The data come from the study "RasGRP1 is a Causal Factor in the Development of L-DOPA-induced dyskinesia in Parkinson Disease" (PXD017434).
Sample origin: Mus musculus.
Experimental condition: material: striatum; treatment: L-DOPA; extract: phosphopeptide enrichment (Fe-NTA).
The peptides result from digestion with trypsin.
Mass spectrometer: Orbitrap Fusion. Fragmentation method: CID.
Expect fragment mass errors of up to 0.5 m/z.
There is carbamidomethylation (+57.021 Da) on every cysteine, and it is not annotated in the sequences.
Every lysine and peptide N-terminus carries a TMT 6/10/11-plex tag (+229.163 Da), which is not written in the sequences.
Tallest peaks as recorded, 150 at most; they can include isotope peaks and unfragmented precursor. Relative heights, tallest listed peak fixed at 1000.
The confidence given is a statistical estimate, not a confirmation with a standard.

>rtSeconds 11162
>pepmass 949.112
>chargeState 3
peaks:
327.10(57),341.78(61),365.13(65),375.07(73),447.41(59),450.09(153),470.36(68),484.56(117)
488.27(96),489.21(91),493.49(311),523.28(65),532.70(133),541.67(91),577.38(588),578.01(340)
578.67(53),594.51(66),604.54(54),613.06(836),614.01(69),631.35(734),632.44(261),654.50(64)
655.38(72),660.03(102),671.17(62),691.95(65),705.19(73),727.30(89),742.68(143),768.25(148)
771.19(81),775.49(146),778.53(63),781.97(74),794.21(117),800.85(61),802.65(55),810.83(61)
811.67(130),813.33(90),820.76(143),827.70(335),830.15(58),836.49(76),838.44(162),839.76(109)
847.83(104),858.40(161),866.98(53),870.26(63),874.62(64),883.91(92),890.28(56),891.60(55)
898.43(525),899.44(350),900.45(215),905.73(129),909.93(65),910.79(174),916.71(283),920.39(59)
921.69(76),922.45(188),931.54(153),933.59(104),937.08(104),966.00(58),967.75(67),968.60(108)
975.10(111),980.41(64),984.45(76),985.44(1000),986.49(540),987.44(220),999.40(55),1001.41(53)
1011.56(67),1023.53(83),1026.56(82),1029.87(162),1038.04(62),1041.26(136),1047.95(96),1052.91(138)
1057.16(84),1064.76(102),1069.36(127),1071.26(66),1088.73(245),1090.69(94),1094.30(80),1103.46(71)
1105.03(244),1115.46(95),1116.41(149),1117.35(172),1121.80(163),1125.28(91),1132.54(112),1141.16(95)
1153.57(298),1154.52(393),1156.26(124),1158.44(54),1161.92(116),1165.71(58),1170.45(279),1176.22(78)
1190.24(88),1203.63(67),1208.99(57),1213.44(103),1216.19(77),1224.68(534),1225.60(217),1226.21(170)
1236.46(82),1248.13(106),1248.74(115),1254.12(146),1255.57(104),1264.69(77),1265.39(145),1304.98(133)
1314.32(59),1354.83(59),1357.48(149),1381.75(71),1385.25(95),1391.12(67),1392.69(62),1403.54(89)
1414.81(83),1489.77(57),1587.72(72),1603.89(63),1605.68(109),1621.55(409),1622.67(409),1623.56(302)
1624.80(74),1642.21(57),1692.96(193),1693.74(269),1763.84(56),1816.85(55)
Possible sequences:
- ASTAAPVASPAAPSPGS[Phospho]SGGGGFFSSLSN - 40%
- ASTAAPVASPAAPSPGSS[Phospho]GGGGFFSSLSN - 30%
- ASTAAPVASPAAPS[Phospho]PGSSGGGGFFSSLSN - 15%
The site of the modification is ambiguous.
Organism: Mus musculus
Measured neutral mass: 2844.314 Da
Interpreted peaks (first sequence): [(985.44, "b9 or b21-H2O++"), (631.35, "b5"), (577.38, "b11++"), (1224.68, "b12"), (898.43, "b8"), (1621.55, "y17"), (1622.67, "y17 isotope"), (899.44, "b8 isotope"), (493.49, "b9++"), (1153.57, "b11"), (632.44, "b5 isotope"), (1225.60, "b12 isotope"), (858.40, "y8"), (1116.41, "y12"), (1265.39, "y13-H2O"), (1248.13, "b26-H2O++"), (1213.44, "b25++"), (1047.95, "b23-H3PO4++"), (1264.69, "b27-H3PO4++"), (781.97, "b16++"), (966.00, "b20++"), (1816.85, "b18")]